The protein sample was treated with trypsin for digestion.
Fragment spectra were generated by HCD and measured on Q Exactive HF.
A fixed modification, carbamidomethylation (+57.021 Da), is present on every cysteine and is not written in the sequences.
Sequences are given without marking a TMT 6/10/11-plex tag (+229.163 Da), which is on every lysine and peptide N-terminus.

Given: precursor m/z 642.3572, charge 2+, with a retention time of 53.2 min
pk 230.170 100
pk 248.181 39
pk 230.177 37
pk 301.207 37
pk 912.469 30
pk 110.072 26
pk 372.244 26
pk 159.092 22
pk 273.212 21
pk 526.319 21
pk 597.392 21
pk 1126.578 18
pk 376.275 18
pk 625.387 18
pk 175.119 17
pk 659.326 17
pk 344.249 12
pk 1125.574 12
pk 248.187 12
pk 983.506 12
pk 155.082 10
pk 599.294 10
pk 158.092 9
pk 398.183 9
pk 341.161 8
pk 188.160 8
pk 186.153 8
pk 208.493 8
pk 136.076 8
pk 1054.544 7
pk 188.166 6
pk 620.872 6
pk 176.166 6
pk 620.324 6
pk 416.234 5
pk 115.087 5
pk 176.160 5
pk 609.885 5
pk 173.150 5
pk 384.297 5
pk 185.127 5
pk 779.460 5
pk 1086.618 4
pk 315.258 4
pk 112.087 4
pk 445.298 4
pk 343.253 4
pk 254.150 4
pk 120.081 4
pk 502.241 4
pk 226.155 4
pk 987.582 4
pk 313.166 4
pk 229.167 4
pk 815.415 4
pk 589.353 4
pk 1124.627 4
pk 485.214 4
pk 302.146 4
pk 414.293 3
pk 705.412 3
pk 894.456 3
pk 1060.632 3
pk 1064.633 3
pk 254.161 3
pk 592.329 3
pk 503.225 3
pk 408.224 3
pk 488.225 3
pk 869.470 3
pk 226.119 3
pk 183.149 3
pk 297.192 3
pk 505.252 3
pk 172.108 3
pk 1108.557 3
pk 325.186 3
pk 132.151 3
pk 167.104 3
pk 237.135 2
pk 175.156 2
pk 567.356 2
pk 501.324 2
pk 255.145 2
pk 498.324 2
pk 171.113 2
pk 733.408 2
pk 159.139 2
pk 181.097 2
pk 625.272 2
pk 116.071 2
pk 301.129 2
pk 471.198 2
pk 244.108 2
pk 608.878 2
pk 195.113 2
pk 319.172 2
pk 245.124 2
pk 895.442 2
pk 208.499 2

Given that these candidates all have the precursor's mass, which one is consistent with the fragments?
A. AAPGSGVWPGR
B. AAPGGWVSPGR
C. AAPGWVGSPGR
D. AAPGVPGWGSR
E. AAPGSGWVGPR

Answer: D (AAPGVPGWGSR).

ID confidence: almost certain, 99%
Interpreted peaks:
R-NH3 immonium: 112.087
y1-NH3: 158.092
W immonium: 159.092
y1: 175.119
internal APG: 226.119
intact tag: 230.170
y2-NH3: 245.124
internal PGV: 254.150
a1: 273.212
internal GWG: 301.129
b1: 301.207
y3-NH3: 302.146
y3: 319.172
internal APGV: 325.186
internal PGW: 341.161
a2: 344.249
b2: 372.244
internal PGWG: 398.183
internal PGVPG: 408.224
internal PGWGS: 485.214
y4-NH3: 488.225
a4: 498.324
y4: 505.252
b4: 526.319
a5: 597.392
b5: 625.387
y6: 659.326
b7: 779.460
y8: 815.415
y9-H2O: 894.456
y9-NH3: 895.442
y9: 912.469
y10: 983.506